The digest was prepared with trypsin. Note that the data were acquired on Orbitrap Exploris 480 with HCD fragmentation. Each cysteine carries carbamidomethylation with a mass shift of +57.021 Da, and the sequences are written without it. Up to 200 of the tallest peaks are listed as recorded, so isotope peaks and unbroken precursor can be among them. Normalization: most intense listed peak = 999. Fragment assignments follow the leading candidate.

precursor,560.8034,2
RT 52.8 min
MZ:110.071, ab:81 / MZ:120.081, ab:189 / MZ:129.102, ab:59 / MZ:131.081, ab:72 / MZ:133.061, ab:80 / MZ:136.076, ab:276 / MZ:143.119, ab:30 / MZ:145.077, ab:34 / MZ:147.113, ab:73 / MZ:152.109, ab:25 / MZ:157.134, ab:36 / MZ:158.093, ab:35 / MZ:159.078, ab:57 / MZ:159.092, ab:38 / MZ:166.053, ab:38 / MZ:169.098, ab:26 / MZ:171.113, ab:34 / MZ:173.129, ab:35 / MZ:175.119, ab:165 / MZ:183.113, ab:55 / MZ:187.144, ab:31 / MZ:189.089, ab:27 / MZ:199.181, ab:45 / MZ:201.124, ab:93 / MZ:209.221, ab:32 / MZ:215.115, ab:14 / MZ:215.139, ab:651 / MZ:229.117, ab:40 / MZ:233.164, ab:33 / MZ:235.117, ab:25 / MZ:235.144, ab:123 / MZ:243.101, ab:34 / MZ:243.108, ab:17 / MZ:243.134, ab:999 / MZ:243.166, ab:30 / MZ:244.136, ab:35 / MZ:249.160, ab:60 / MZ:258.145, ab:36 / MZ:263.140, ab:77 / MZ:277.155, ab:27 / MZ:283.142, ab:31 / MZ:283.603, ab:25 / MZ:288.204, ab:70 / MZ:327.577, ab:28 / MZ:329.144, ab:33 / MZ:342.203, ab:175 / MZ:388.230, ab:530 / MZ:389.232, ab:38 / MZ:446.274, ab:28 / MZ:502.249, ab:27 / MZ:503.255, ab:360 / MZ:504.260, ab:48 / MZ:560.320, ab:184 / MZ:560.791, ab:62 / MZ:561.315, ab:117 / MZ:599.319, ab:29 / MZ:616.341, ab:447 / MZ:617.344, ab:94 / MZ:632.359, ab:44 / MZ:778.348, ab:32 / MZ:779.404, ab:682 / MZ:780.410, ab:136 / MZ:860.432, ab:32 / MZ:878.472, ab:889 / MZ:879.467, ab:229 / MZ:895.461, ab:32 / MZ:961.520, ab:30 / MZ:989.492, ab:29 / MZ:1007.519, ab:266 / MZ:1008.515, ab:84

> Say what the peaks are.
b2 = 243.134; y8 = 878.472; y7 = 779.404; a2 = 215.139; y4 = 388.230; y6 = 616.341; y5 = 503.255; Imm-Y = 136.076; y9 = 1007.519; b3 = 342.203; y1 = 175.119; y7 isotope = 780.410; internal VY-CO = 235.144; y6 isotope = 617.344; internal EV-CO = 201.124; y9 isotope = 1008.515; internal VY = 263.140; internal YL-CO = 249.160; y5 isotope = 504.260; internal EV = 229.117; y4 isotope = 389.232; b2 isotope = 244.136; y1-NH3 = 158.093; internal DGGV = 329.144; y6-NH3 = 599.319; internal YL = 277.155

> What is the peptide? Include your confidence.
IEVYLDGGVR
Match confidence: 99%
Also possible: n/a

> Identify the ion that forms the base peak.
The peak at m/z 243.134 is the ion b2, which here means the first 2 residues (IE), charge 1+.

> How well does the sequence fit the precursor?
m/z calculated: 560.8035. Resulting error: -0.2 ppm.